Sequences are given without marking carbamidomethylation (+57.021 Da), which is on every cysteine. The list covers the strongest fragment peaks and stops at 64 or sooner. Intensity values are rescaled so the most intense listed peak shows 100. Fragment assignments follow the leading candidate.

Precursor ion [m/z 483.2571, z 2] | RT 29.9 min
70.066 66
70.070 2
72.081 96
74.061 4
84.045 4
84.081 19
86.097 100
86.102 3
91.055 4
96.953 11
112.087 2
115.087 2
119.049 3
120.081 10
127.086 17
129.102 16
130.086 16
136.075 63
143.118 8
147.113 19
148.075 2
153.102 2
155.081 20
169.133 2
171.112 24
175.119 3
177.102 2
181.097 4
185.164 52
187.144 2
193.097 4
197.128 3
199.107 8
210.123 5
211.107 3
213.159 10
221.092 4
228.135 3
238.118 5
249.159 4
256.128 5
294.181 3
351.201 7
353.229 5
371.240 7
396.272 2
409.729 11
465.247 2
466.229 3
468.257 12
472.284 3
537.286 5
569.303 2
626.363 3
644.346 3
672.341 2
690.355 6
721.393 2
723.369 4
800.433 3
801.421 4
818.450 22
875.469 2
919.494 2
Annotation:
- y1 +K, 147.113
- y2 +F, 294.181
- y3 +G, 351.201
- y4 +D, 466.229
- y6 +EK, 723.369
- y1-H2O, 129.102
- y1-NH3, 130.086
- immonium E-H2O, 84.045
- immonium K-NH3, 84.081
- immonium F, 120.081
Best candidate: KNEKDGFK
Match probability: 90%
Molecular formula: C42H68N12O14 | Explained intensity: 13% | Cleavages seen: 5 of 7 | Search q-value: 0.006

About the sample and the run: Peptides were generated by digestion with trypsin. Frag. method: HCD.